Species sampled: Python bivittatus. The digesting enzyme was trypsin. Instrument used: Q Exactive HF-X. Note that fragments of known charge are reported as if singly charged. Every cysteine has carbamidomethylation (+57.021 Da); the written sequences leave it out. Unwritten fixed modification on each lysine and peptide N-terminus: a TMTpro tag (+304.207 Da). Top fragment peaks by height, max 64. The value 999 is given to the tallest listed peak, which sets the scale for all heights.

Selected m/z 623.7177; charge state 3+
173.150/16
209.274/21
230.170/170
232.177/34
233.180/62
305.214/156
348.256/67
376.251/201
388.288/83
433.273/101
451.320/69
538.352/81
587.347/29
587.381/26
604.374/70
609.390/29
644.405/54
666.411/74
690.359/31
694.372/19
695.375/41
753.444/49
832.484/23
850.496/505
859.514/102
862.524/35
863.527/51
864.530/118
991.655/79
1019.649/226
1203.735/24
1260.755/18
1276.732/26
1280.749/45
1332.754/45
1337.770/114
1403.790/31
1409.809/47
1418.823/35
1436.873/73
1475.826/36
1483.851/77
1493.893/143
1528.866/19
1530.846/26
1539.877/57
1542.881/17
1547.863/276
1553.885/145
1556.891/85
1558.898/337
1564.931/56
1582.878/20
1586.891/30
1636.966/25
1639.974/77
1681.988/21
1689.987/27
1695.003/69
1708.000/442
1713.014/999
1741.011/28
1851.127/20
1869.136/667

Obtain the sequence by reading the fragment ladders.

The neutral mass calculated from the precursor m/z 623.7177 and charge 3+ is 1868.131 Da.

The y ladder begins at 19.018 (water plus a proton) and is read from the C-terminus:
y1 451.320: +432.302 = K(+304.21)
y2 538.352: +87.032 = S
y3 609.390: +71.038 = A
y4 666.411: +57.021 = G
y5 753.444: +87.033 = S
y6 850.496: +97.052 = P
y? 1436.873: +586.377 = an open gap
y? 1493.893: +57.020 = G
What is left from the last y ion to MH+: 375.25 = A with the terminal +304.21

Starting from a proton (1.007), the b series reads from the N-terminus:
b1 376.251: +375.244 = A with the terminal +304.21
b2 433.273: +57.022 = G
b4 587.347: +154.074 = a gap consistent with G + P
b5 1019.649: +432.302 = K(+304.21)
b7 1203.735: +184.086 = a gap consistent with P + S
b8 1260.755: +57.020 = G
b10 1418.823: +158.068 = a gap consistent with A + S, or G + T
MH+ - H2O - last b ion: 432.30 = K(+304.21)

Combined: AG(154.074 Da)KPSGASK. These steps give only the mass of each gap.

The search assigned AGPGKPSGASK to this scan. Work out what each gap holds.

154.074: PG, 154.074 by calculation
Peptide mass: 1868.130 Da (calculated).

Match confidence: 99%
Explained peaks:
451.320 → y1+
538.352 → y2+
609.390 → y3+
666.411 → y4+
753.444 → y5+
850.496 → y6+
1436.873 → y9+
1493.893 → y10+
376.251 → b1+
433.273 → b2+
587.347 → b4+
1019.649 → b5+
1203.735 → b7+
1260.755 → b8+
1418.823 → b10+
832.484 → y6-H2O+
348.256 → a1+
991.655 → a5+
1869.136 → prec+
587.381 → int. PGK
644.405 → int. GPGK
305.214 → whole tag